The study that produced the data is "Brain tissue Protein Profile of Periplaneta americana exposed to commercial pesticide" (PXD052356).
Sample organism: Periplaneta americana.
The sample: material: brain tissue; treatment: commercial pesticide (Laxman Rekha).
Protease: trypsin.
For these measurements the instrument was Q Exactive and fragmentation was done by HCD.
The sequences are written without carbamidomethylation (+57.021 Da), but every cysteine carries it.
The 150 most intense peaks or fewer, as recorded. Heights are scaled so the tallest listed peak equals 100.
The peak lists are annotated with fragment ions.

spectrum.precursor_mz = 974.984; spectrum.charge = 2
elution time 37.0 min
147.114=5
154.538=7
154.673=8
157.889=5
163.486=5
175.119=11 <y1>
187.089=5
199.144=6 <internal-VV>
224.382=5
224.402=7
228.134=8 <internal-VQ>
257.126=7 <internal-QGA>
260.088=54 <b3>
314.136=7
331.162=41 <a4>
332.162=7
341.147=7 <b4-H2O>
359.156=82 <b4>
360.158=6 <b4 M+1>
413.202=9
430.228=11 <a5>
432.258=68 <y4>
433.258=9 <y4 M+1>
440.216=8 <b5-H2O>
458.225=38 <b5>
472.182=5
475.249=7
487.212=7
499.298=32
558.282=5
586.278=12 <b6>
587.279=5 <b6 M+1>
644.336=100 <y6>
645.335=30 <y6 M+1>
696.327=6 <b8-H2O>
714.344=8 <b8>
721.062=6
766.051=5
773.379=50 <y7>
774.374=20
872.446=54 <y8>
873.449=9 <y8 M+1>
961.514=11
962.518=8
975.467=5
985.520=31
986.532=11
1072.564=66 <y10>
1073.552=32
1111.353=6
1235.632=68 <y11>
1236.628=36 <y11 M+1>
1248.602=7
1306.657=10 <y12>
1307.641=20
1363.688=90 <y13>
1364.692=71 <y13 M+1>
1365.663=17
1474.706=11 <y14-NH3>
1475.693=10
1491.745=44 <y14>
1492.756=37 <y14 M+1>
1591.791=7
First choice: SGDVVQGAYSLVEPDGTVR, confident
Modified residues: none
Chemical formula: C83H133N23O31
Monoisotopic mass: 1947.9538 Da
Source protein: Cuticle protein 21 (ACP21, A0ABQ8TJH5)
Position in protein: 101-119
Measured neutral mass: 1947.953 Da